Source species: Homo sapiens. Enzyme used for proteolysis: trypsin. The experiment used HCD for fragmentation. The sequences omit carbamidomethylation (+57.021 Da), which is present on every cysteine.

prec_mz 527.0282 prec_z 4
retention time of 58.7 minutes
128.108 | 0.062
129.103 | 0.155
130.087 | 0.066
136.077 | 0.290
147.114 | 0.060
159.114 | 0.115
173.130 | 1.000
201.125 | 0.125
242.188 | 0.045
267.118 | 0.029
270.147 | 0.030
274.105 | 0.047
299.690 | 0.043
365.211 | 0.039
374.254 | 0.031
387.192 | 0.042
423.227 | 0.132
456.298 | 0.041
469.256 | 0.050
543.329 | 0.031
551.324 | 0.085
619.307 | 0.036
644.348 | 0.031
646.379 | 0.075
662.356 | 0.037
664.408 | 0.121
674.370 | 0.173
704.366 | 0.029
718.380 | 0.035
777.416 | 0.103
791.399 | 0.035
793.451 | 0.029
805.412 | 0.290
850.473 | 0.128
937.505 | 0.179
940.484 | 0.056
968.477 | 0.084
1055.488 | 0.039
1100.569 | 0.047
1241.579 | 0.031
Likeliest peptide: SLSVLRSMMYSGELKFEK
Chance of being right: 0.99
Modifications: none
Formula: C93H153N23O28S2
Share of listed intensity explained: 66%
Taxon: Homo sapiens
Measured neutral mass: 2104.084 Da
Explained peaks: y1-H2O = 129.103; y1-NH3 = 130.087; immonium Y = 136.077; y1 = 147.114; a2 = 173.130; b2 = 201.125; internal LK = 242.188; b3-H2O = 270.147; internal SGE = 274.105; internal SGEL = 387.192; y3 = 423.227; internal SVLR = 456.298; y8++ = 469.256; y4 = 551.324; b11-H2O++ = 619.307; y5 = 664.408; y6 = 793.451; y7 = 850.473; y8 = 937.505; y9 = 1100.569